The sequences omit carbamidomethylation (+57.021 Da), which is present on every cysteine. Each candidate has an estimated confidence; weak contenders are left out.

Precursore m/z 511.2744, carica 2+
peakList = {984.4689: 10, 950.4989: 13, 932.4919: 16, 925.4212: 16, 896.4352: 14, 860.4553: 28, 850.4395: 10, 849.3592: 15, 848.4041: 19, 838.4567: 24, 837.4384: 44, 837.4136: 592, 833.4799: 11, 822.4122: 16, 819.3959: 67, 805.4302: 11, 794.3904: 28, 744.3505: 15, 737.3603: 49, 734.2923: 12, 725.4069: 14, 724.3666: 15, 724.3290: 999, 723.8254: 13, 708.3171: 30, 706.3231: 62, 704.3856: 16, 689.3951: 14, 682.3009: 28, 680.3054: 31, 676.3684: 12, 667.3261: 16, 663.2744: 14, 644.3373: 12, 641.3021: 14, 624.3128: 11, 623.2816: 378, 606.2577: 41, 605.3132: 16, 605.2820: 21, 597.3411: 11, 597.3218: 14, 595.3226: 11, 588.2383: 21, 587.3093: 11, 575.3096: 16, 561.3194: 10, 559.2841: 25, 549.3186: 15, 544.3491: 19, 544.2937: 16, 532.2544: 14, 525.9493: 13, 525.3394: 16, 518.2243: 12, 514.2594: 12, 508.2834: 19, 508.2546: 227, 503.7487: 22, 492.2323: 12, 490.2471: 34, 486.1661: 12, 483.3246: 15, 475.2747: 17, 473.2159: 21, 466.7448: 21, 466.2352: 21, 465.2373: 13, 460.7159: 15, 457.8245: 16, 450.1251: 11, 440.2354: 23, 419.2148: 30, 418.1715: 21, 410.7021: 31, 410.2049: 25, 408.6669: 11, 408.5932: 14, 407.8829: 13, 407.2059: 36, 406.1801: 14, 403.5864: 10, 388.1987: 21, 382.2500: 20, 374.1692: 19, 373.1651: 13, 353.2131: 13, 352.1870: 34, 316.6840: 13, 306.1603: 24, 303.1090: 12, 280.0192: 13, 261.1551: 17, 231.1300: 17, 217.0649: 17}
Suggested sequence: ALITDTTMR (99%)
Mods: none | Molecular formula: C42H76N12O15S | Bonds covered: 7 of 8 | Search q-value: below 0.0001 | Residues the ladder does not order: M8-R9
Peak assignments: y2 306.1603 | y3 407.2059 | y7-H2O 2+ 410.2049 | y7 2+ 419.2148 | y8-H2O 2+ 466.7448 | y4-H2O 490.2471 | y4 508.2546 | b6-H2O 597.3218 | y5-NH3 606.2577 | y5 623.2816 | y6-H2O 706.3231 | y6 724.3290 | y7-H2O 819.3959 | y7 837.4136 | y8-H2O 932.4919 | y8 950.4989

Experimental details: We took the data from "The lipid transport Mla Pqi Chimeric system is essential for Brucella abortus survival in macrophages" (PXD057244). Source organism: Brucella abortus. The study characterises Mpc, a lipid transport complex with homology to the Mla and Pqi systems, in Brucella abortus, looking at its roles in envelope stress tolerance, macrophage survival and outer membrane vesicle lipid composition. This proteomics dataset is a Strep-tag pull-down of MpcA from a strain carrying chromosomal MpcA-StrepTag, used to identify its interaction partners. Sample details: material: cell lysate; extract: Strep-tag affinity pull-down of MpcA (MagStrep XT beads). Peptides were generated by digestion with trypsin. What were the spectra measured on? timsTOF Pro.